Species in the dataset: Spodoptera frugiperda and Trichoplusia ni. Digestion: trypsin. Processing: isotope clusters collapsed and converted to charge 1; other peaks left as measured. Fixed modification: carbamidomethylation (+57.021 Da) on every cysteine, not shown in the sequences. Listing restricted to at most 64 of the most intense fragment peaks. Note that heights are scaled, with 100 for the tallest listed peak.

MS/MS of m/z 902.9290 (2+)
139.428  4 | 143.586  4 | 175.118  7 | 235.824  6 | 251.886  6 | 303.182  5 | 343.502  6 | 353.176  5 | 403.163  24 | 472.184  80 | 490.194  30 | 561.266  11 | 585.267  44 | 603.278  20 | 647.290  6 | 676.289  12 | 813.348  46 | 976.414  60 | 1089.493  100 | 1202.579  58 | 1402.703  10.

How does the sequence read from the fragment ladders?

In neutral form, the 2+ precursor at m/z 902.9290 has a mass of 1803.843 Da.

Stepping through the y ions from the C-terminus, beginning from water plus a proton (19.018):
y1 175.118: +156.100 = R
y2 303.182: +128.064 = Q
y4 561.266: +258.084 = maybe E + E
y5 676.289: +115.023 = D
y6 813.348: +137.059 = H
y7 976.414: +163.066 = Y
y8 1089.493: +113.079 = L/I
y9 1202.579: +113.086 = L/I
y11 1402.703: +200.124 = a gap that could be L/I + S, or T + V
MH+ - last y ion: 402.15 = residues not identified by this step

From a start of one proton (1.007), the b ions read from the N-terminal end:
b ion 403.163: +402.156 = residues not identified by this step
b ion 490.194: +87.031 = S
b ion 603.278: +113.084 = L/I

These steps get as far as [gap 402.156]SLLLYHD[gap 258.084]QR, leaving the gaps open. Each L may be isoleucine.

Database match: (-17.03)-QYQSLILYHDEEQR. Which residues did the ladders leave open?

402.156 Da is (-17.03)-QYQ, whose residues add up to 402.154.
258.084 Da is EE, whose residues add up to 258.085.
Calculated mass 1803.843 Da; observed 1803.843 Da.

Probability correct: 99%
Fragment assignments:
mz,ion
175.12,y1
303.18,y2
561.27,y4
676.29,y5
813.35,y6
976.41,y7
1089.49,y8
1202.58,y9
1402.70,y11
403.16,b3
490.19,b4
603.28,b5
472.18,b4-H2O
585.27,b5-H2O